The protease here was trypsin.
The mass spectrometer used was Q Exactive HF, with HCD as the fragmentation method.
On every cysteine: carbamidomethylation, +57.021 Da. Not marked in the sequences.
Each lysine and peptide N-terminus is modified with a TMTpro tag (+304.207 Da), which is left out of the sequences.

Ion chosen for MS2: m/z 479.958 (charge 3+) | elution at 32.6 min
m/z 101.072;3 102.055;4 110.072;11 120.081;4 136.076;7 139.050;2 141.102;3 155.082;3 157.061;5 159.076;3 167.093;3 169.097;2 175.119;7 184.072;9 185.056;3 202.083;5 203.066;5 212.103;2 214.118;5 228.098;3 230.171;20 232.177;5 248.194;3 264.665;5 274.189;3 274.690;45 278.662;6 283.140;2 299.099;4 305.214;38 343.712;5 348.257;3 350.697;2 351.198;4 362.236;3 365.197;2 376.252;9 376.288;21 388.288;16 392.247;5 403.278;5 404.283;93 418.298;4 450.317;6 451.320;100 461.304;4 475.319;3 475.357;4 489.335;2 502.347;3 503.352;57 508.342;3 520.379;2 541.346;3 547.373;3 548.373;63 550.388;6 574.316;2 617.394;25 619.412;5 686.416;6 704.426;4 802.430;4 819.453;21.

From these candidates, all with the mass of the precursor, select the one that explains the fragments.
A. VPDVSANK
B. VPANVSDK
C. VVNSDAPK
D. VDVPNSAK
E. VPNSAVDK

C, VVNSDAPK. b and y ions that find a matching peak: 2 for A, 3 for B, 9 for C, 2 for D and 2 for E.

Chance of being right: 99%
Explained peaks: 141.102: internal AP-CO, 169.097: internal AP, 184.072: internal NS-H2O, 185.056: internal SD-H2O, 202.083: internal NS, 203.066: internal SD, 214.118: internal VN, 274.690: y2^2, 305.214: whole tag, 376.288: a1, 404.283: b1, 451.320: y1, 475.357: a2, 503.352: b2, 548.373: y2, 617.394: b3, 619.412: y3, 686.416: b4-H2O, 704.426: b4, 802.430: b5-NH3, 819.453: b5